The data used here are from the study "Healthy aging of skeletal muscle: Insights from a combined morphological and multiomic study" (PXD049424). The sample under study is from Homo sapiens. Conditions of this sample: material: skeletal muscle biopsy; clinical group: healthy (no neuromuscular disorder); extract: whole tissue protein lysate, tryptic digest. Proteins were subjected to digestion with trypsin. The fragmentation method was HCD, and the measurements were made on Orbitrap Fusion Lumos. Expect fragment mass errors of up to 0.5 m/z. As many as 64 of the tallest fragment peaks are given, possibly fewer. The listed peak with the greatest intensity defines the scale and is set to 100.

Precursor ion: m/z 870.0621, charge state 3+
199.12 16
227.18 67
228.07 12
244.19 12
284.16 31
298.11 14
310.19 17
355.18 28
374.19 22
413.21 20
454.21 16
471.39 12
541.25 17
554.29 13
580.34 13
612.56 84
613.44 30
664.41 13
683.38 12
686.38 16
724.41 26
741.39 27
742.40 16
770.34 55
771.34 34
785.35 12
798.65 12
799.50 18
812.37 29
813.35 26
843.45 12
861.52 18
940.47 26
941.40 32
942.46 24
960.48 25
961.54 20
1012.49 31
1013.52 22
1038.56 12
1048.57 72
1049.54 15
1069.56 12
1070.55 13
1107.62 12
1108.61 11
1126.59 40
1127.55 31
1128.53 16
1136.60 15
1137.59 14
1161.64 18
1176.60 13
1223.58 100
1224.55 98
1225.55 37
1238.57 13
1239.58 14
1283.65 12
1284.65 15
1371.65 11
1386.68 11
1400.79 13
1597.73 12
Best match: LSPEWGAAEAPEFPGEAVSEDEYK, 0.99
Modifications: none | Calculated monoisotopic mass: 2607.1653 Da | Mass error: -0.3 ppm | Share of listed intensity explained: 42% | Backbone bonds with an ion: 14 of 23 | Taxon: Homo sapiens | Precursor neutral mass: 2607.164 Da
Ion assignments:
* 298.11 = b3
* 310.19 = y2
* 554.29 = y4
* 612.56 = y11(2+)
* 683.38 = y5
* 741.39 = b7
* 742.40 = b7 iso1
* 770.34 = y6
* 771.34 = y6 iso1
* 812.37 = b8
* 861.52 = b17-H2O(2+)
* 940.47 = y8
* 941.40 = b9
* 942.46 = b9 iso1
* 1012.49 = b10
* 1013.52 = b10 iso1
* 1069.56 = y9
* 1126.59 = y10
* 1127.55 = y10 iso1
* 1223.58 = y11
* 1238.57 = b12